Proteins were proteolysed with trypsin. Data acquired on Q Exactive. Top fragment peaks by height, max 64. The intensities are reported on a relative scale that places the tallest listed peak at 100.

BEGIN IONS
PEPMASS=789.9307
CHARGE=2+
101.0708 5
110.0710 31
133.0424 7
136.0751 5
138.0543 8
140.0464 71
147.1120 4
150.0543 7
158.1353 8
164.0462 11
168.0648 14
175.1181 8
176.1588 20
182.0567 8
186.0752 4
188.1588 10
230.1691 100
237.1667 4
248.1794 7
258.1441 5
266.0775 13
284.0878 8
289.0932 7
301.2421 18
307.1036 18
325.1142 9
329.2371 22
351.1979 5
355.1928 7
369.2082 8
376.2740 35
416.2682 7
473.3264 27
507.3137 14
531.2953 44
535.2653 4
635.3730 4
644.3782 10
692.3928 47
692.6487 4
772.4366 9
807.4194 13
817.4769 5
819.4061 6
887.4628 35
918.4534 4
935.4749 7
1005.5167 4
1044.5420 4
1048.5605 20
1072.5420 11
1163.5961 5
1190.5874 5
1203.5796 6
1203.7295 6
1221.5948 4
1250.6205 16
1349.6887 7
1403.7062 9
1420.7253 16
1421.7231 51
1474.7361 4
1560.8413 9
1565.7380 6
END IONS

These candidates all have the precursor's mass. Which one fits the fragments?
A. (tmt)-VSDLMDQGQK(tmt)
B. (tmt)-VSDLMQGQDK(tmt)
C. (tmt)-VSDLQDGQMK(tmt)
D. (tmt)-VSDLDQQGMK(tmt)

Select C ((tmt)-VSDLQDGQMK(tmt)). Matches among the b and y ions: 10 for A, 10 for B, 17 for C and 14 for D.

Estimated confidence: high, 99%
Annotated peaks: 101.0708 (imm. Q) | 230.1691 (tag ion) | 301.2421 (a1) | 329.2371 (b1) | 376.2740 (y1) | 416.2682 (b2) | 507.3137 (y2) | 531.2953 (b3) | 635.3730 (y3) | 644.3782 (b4) | 692.3928 (y4) | 772.4366 (b5) | 807.4194 (y5) | 887.4628 (b6) | 918.4534 (y6-17) | 935.4749 (y6) | 1044.5420 (a8) | 1048.5605 (y7) | 1072.5420 (b8) | 1163.5961 (y8) | 1203.5796 (b9) | 1250.6205 (y9)